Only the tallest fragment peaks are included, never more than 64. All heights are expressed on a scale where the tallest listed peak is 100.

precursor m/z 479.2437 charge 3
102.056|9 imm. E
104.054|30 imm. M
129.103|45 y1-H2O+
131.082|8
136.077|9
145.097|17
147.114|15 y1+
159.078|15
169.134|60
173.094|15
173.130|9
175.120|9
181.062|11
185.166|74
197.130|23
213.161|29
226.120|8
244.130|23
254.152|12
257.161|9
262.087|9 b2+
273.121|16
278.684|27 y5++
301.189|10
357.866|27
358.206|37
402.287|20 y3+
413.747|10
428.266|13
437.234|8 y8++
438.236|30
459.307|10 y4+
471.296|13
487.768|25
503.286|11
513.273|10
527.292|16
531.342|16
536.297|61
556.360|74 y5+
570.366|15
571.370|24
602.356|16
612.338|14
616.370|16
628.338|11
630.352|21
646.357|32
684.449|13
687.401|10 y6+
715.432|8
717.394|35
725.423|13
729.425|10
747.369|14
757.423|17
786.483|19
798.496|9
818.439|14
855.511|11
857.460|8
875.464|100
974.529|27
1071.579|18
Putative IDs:
* NM(ox)SLTGEMPGVRK: 99%
PTMs: oxidation on M2; Monoisotopic mass: 1434.6959 Da; Precursor error: +9.3 ppm; Cleavages seen: 7 of 12; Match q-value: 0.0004; Precursor neutral mass: 1434.709 Da; Order not shown by the fragments: N1-M2, S3-T5, G6-E7, V11-R12
Apparently also in the isolation window: IVVDKSTVPVGTADEVRK, charge 4, m/z 479.03; its peaks: b2+ 213.161, y5+ 646.357, y6+ 717.394, y7+ 818.439, y8+ 875.464, y9+ 974.529, y10+ 1071.579

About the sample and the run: The sample: material: cells; genotype: wild type; treatment: electron donor: ethanol; dose: 20 mM; medium: sulfate basal medium with cobalt and vitamin B12; time: mid-exponential phase. Protease for the digest: trypsin. Spectra were acquired by HCD fragmentation; the instrument was Orbitrap Exploris 480.